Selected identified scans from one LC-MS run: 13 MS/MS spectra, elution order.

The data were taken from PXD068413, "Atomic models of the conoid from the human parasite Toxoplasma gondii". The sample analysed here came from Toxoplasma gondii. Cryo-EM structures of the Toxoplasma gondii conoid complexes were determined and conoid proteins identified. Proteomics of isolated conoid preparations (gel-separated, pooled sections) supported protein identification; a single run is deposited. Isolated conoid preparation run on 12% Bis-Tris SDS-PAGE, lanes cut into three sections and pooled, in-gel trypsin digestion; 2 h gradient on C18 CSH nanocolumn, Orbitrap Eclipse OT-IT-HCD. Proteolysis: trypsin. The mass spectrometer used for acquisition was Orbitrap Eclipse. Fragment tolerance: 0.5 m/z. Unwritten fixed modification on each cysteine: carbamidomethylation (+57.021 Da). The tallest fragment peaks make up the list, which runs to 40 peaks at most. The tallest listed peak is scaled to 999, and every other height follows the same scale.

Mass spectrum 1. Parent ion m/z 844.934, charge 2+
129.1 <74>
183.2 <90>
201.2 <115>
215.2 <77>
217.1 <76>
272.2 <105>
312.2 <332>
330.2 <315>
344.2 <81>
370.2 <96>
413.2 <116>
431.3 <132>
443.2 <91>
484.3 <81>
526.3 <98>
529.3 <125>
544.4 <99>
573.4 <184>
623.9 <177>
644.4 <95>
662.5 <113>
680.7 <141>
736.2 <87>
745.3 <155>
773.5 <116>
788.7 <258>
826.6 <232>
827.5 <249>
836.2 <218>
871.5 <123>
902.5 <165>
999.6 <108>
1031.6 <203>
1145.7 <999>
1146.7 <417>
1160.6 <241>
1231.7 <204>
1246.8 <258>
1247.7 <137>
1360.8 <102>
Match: LSELTPEEKEEEKK
Est. probability: 0.90
Lower-ranked matches: -
Species: Toxoplasma gondii
Explained peaks: 129.1 is y1-H2O; 183.2 is b2-H2O; 201.2 is b2; 312.2 is b3-H2O; 330.2 is b3; 443.2 is b4; 526.3 is b5-H2O; 544.4 is b5; 573.4 is y9++; 623.9 is y10++; 644.4 is y5-H2O; 662.5 is y5; 680.7 is y11++; 745.3 is y12++; 773.5 is y6-NH3; 788.7 is y13++; 836.2 is p-H2O++; 902.5 is y7-NH3; 999.6 is a9; 1031.6 is y8-NH3; 1145.7 is y9; 1146.7 is y9 M+1; 1246.8 is y10; 1247.7 is y10 M+1

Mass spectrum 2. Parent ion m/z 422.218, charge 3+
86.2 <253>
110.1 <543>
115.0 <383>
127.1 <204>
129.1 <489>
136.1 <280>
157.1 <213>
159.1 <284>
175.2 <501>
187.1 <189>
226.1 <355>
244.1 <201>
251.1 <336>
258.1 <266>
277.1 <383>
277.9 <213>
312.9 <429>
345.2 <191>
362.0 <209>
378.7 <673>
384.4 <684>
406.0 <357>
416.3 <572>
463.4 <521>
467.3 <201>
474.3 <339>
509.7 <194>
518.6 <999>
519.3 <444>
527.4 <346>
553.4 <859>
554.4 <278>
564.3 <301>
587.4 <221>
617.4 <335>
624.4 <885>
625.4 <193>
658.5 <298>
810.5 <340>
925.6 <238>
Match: GGPQDSVAHQLR
Est. probability: 0.99
Lower-ranked matches: -
Species: Toxoplasma gondii
Explained peaks: 86.2 is imm L/I; 110.1 is imm H; 115.0 is b2; 157.1 is y1-H2O; 175.2 is y1; 312.9 is y5++; 384.4 is y10+++; 406.0 is y7++; 416.3 is y3; 463.4 is y8++; 527.4 is y9++; 553.4 is y4; 554.4 is y4 M+1; 624.4 is y5; 625.4 is y5 M+1; 810.5 is y7; 925.6 is y8

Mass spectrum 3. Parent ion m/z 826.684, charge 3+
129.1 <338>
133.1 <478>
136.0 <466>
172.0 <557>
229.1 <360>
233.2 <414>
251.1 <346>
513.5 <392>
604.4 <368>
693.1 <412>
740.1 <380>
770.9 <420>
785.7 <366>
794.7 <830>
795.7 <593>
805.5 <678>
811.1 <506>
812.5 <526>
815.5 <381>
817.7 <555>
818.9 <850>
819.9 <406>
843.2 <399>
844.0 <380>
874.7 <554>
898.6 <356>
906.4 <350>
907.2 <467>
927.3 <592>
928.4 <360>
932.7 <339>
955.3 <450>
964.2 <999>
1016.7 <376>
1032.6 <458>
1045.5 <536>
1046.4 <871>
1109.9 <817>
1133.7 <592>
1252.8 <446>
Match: NGGCYDCPGIDDVKDFKEM(+15.99)NK
Est. probability: 0.99
Lower-ranked matches: -
Species: Toxoplasma gondii
Explained peaks: 129.1 is y1-H2O; 136.0 is imm Y; 172.0 is b2; 229.1 is b3; 693.1 is y11++; 740.1 is b19+++; 812.5 is y6; 906.4 is y15++; 927.3 is y7; 928.4 is y7 M+1; 964.2 is y16++; 1045.5 is y17++; 1109.9 is b19++

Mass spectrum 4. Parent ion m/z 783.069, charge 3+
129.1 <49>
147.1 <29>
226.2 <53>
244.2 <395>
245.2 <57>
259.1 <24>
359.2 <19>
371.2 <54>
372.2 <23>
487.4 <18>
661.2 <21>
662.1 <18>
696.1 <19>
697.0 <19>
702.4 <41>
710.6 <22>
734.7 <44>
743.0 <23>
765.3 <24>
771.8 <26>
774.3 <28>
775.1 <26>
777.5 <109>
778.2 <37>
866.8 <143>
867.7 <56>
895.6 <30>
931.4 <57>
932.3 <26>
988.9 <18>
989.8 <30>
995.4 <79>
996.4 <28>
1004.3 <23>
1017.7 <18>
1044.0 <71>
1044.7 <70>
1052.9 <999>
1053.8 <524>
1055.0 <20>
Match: RVDFAYAALCPRPVDEKDPK
Est. probability: 0.90
Lower-ranked matches: -
Species: Toxoplasma gondii
Explained peaks: 147.1 is y1; 226.2 is y2-H2O; 244.2 is y2; 359.2 is y3; 371.2 is b3; 777.5 is p-H2O+++; 866.8 is b15++; 1052.9 is b18++

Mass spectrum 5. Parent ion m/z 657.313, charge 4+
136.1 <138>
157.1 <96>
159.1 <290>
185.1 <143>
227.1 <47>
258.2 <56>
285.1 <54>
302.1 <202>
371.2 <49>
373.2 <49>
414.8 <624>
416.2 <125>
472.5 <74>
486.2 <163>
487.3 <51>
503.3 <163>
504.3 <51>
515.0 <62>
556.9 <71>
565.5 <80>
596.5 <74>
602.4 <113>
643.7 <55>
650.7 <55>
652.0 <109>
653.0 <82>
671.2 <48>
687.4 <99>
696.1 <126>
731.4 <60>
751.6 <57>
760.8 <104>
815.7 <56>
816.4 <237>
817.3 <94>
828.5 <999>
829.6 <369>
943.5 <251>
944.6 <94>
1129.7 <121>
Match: RGDSVGDEYQEAQYTQQHVIFR
Est. probability: 0.90
Lower-ranked matches: -
Species: Toxoplasma gondii
Explained peaks: 136.1 is imm Y; 157.1 is y1-H2O; 258.2 is b5++; 416.2 is b4; 515.0 is y8++; 596.5 is y9++; 687.4 is b7; 696.1 is y11++; 751.6 is y12-H2O++; 760.8 is y12++ or y19-H2O+++; 815.7 is y13-H2O++; 816.4 is b8; 817.3 is b8 M+1

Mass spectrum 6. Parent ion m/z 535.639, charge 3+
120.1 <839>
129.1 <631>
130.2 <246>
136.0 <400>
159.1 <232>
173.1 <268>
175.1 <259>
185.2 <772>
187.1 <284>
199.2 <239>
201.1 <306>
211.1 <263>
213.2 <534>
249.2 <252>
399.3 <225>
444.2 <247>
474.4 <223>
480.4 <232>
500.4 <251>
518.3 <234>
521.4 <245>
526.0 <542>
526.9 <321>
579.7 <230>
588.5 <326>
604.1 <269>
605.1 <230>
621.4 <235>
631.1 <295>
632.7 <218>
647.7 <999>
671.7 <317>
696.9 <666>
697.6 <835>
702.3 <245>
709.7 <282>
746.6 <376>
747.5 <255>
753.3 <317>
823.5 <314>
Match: LVVSGVSDKVFEIGR
Est. probability: 0.99
Lower-ranked matches: -
Species: Toxoplasma gondii
Explained peaks: 120.1 is imm F; 173.1 is y3++; 175.1 is y1; 185.2 is a2; 213.2 is b2; 399.3 is b4; 474.4 is y4; 526.0 is y9++; 604.1 is y11++; 621.4 is y5; 631.1 is b12++; 647.7 is y12++; 696.9 is y13++; 746.6 is y14++

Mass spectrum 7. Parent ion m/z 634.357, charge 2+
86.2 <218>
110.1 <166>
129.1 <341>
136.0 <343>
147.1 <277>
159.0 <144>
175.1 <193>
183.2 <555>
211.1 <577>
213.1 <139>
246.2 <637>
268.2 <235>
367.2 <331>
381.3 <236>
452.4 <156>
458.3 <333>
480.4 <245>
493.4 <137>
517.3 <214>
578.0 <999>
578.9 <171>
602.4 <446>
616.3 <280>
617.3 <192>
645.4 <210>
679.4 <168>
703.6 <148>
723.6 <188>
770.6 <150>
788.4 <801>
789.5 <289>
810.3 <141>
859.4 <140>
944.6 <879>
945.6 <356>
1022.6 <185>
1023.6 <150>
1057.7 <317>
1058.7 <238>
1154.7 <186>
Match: LPIGVWGSPDVK
Est. probability: 0.99
Lower-ranked matches: -
Species: Toxoplasma gondii
Explained peaks: 129.1 is y1-H2O; 147.1 is y1; 159.0 is imm W; 183.2 is a2; 211.1 is b2; 246.2 is y2; 381.3 is b4; 452.4 is a5; 458.3 is y4; 480.4 is b5; 578.0 is y11++; 602.4 is y6; 723.6 is b7; 788.4 is y7; 789.5 is y7 M+1; 944.6 is y9; 945.6 is y9 M+1; 1022.6 is b10; 1023.6 is b10 M+1; 1057.7 is y10; 1058.7 is y10 M+1; 1154.7 is y11

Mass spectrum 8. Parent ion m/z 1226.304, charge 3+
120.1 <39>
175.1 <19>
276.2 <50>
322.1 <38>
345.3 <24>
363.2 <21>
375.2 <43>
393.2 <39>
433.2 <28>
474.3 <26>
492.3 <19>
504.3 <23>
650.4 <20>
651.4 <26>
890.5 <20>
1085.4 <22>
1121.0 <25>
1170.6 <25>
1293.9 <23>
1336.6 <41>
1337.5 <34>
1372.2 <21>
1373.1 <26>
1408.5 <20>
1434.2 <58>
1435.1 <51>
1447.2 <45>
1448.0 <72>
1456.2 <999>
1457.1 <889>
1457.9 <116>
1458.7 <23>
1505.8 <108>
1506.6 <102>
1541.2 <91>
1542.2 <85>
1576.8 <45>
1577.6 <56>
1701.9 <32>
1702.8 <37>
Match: FQSYAAVPAASSSAVATTSTPIQRPLASQSTPGSALR
Est. probability: 0.90
Lower-ranked matches: -
Species: Toxoplasma gondii
Explained peaks: 175.1 is y1; 276.2 is b2; 345.3 is b3-H2O; 363.2 is b3; 650.4 is b6-H2O; 651.4 is b6-NH3; 1085.4 is y21++; 1121.0 is y22++; 1336.6 is y27++; 1456.2 is y30++; 1505.8 is y31++; 1541.2 is y32++; 1576.8 is y33++

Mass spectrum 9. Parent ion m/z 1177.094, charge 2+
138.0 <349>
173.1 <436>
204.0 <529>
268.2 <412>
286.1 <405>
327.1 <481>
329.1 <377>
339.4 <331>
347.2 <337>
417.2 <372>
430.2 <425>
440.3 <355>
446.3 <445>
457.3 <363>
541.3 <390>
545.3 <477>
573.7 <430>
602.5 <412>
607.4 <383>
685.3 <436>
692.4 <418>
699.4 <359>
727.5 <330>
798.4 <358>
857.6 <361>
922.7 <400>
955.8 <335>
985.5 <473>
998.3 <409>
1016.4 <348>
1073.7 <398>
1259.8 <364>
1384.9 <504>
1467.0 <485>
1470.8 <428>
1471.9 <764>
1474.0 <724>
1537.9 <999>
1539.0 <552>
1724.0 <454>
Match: TALSDAASVASLM(+15.99)TTTEAAVVEAK
Est. probability: 0.90
Lower-ranked matches: -
Species: Toxoplasma gondii
Explained peaks: 173.1 is b2; 268.2 is b3-H2O; 286.1 is b3; 347.2 is y3; 446.3 is y4; 541.3 is b6-H2O; 545.3 is y5; 699.4 is b8-H2O; 1467.0 is y14; 1537.9 is y15; 1539.0 is y15 M+1; 1724.0 is y17

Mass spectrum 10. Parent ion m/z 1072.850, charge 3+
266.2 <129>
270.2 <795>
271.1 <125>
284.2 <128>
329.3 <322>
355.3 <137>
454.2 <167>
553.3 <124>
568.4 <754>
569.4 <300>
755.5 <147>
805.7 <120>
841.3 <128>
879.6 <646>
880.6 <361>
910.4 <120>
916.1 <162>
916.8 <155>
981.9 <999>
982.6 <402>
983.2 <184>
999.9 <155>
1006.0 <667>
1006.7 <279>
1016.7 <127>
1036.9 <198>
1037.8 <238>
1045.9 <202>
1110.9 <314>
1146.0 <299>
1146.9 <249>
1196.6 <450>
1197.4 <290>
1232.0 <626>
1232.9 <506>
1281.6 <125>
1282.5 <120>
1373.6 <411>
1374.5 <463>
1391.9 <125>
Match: DSPGDPSVATAEQPLAAAFSQCHPTLPAAPGR
Est. probability: 0.90
Lower-ranked matches: -
Species: Toxoplasma gondii
Explained peaks: 329.3 is y3; 454.2 is b5-H2O or y5-NH3; 568.4 is y6; 755.5 is b8; 805.7 is y15++; 841.3 is y16++; 879.6 is y9; 880.6 is y9 M+1; 916.1 is y27+++; 981.9 is y19++; 1006.0 is y30+++; 1016.7 is y10; 1045.9 is y20++; 1146.0 is y22++; 1196.6 is y23++; 1232.0 is y24++; 1281.6 is y25++; 1373.6 is b27++ or y27++; 1391.9 is y13

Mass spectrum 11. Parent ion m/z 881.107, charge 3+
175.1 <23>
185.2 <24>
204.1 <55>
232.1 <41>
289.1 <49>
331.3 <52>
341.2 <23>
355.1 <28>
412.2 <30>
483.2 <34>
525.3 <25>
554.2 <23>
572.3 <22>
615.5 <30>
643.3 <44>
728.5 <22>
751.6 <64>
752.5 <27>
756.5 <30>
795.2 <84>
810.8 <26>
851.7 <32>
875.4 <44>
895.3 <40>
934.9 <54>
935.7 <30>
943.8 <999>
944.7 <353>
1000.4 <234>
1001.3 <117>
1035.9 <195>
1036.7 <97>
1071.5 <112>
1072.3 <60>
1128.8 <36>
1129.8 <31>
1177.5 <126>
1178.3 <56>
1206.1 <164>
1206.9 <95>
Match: CAGPDAALPSLSPSSPLAGLFEGDRR
Est. probability: 0.99
Lower-ranked matches: -
Species: Toxoplasma gondii
Explained peaks: 175.1 is y1; 204.1 is a2; 232.1 is b2; 289.1 is b3; 331.3 is y2; 483.2 is b5-H2O; 554.2 is b6-H2O; 572.3 is b6; 643.3 is b7; 751.6 is y14++; 756.5 is b8; 795.2 is y15++; 851.7 is y16++; 895.3 is y17++; 943.8 is y18++; 1000.4 is y19++; 1035.9 is y20++; 1071.5 is y21++; 1128.8 is y22++; 1177.5 is y23++; 1206.1 is y24++

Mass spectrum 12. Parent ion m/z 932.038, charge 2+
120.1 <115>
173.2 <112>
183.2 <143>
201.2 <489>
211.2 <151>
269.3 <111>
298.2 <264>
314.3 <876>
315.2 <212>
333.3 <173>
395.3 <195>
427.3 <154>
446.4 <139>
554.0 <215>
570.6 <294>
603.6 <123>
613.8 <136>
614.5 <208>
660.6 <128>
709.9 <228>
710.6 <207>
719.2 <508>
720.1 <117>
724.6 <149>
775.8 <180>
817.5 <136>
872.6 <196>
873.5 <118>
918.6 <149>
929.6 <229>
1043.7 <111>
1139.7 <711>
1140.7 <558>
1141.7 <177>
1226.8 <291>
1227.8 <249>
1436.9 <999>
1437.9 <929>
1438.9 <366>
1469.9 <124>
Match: SLLLPLSPLGPAEEASLR
Est. probability: 0.99
Lower-ranked matches: -
Species: Toxoplasma gondii
Explained peaks: 173.2 is a2; 183.2 is b2-H2O; 201.2 is b2; 314.3 is b3; 427.3 is b4; 446.4 is y4; 570.6 is y11++; 719.2 is y14++; 724.6 is b7; 775.8 is y15++ or y7; 872.6 is y8; 873.5 is y8 M+1; 929.6 is y9; 1139.7 is y11; 1140.7 is y11 M+1; 1226.8 is y12; 1227.8 is y12 M+1; 1436.9 is y14; 1437.9 is y14 M+1

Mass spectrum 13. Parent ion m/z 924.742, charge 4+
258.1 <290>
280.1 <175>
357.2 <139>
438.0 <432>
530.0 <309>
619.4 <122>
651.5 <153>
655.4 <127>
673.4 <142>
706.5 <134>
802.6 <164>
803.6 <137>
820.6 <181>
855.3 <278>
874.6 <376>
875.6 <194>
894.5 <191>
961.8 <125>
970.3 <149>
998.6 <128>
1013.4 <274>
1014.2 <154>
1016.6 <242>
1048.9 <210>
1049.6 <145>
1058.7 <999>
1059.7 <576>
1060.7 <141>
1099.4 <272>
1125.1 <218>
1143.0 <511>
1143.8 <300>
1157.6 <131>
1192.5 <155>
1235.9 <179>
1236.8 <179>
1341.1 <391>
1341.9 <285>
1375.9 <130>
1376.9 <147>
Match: SAVVSQTFPVPLSVSTASTQPHVAFVPSPASPFSLR
Est. probability: 0.99
Lower-ranked matches: -
Species: Toxoplasma gondii
Explained peaks: 258.1 is b3; 357.2 is b4; 438.0 is y8++; 530.0 is y10++; 619.4 is y5; 655.4 is b7-H2O; 673.4 is b7; 706.5 is y6; 802.6 is b8-H2O; 820.6 is b8; 855.3 is y16++; 874.6 is y8; 875.6 is y8 M+1; 894.5 is y26+++; 998.6 is b10-H2O; 1013.4 is y19++; 1016.6 is b10; 1048.9 is y20++; 1058.7 is y10; 1059.7 is y10 M+1; 1099.4 is y21++; 1143.0 is y22++; 1157.6 is y11; 1192.5 is y23++; 1235.9 is y24++; 1341.1 is y26++; 1375.9 is y13